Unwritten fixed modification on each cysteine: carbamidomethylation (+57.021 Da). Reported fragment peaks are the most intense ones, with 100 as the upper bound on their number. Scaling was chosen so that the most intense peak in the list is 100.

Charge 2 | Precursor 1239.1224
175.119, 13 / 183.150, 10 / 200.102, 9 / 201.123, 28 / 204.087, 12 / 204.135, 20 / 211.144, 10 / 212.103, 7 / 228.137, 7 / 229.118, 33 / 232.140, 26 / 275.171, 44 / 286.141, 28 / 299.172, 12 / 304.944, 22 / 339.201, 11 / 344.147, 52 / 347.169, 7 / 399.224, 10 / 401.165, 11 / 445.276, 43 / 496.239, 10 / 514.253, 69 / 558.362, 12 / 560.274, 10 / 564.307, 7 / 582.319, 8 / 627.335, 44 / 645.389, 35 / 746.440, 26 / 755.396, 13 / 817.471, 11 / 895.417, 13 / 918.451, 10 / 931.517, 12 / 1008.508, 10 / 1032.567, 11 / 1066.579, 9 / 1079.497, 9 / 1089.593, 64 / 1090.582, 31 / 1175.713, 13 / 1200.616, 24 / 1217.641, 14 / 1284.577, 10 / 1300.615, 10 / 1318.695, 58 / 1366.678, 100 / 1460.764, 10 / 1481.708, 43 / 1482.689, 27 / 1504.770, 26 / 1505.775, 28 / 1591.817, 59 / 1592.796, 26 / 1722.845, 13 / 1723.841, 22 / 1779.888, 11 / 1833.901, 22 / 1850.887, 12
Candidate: DLDLGIQMSWTQGTNATSLGLAGK (very strong, 99%)
Elemental formula: C106H173N29O37S | Calculated mass: 2476.2268 Da | Share of listed intensity explained: 63% | Cleavages seen: 19 of 23 | Protein: Voltage-dependent anion-selective channel protein 2 (DPMN_181893, A0A9D4DEK2) | Species: Dreissena polymorpha
Ion assignments:
201.123,a2
204.135,y2
229.118,b2
275.171,y3
286.141,internal DLG
299.172,internal GIQ
344.147,b3
399.224,internal LDLG
445.276,y5
496.239,b5-H2O
514.253,b5
558.362,y6
627.335,b6
645.389,y7
746.440,y8
755.396,b7
817.471,y9
931.517,y10
1032.567,y11
1089.593,y12
1200.616,y13-NH3
1217.641,y13
1318.695,y14
1504.770,y15
1505.775,y15 iso1
1591.817,y16
1722.845,y17
1723.841,y17 iso1
1833.901,y18-NH3
1850.887,y18

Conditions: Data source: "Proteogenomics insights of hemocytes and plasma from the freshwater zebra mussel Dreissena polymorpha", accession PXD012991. The analysed material came from Dreissena polymorpha. Proteins were cut into peptides with trypsin. The instrument used was Q Exactive.